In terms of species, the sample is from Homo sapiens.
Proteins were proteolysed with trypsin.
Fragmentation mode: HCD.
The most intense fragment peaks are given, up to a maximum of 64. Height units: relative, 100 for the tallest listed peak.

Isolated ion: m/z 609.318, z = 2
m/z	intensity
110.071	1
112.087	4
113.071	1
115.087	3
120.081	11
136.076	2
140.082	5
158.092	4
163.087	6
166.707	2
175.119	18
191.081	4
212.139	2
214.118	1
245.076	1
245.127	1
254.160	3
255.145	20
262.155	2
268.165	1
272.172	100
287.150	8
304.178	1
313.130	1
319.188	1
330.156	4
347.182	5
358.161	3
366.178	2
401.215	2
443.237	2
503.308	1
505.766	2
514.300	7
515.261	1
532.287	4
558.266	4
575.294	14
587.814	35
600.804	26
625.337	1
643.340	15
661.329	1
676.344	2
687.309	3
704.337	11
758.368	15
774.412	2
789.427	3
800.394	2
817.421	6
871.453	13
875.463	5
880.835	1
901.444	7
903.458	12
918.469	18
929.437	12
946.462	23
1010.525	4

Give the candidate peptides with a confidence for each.
(carb)-FRIDELEPR
Conf.: 99%
Could also be: none found

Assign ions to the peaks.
{"175.12": "y(1)", "272.17": "y(2)", "401.22": "y(3)", "514.30": "y(4)", "643.34": "y(5)", "758.37": "y(6)", "871.45": "y(7)", "191.08": "b(1)", "347.18": "b(2)", "575.29": "b(4)", "704.34": "b(5)", "817.42": "b(6)", "946.46": "b(7)", "158.09": "y(1)-NH3", "254.16": "y(2)-H2O", "255.15": "y(2)-NH3", "625.34": "y(5)-H2O", "1010.53": "y(8)-NH3", "505.77": "y(8)-NH3²⁺", "330.16": "b(2)-NH3", "443.24": "b(3)-NH3", "558.27": "b(4)-NH3", "687.31": "b(5)-NH3", "800.39": "b(6)-NH3", "929.44": "b(7)-NH3", "163.09": "a(1)", "319.19": "a(2)", "676.34": "a(5)", "789.43": "a(6)", "918.47": "a(7)", "600.80": "parent-NH3²⁺", "245.08": "int. DE", "358.16": "int. IDE", "112.09": "imm(R-NH3)", "120.08": "imm(F)"}

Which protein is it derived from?
Neutral alpha-glucosidase AB (GANAB, Q14697), residues 101 to 109.

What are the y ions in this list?
y1, y2, y3, y4, y5, y6 and y7.

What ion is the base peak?
m/z 272.172 is labelled y(2), which refers to the last 2 residues (PR), charge 1+.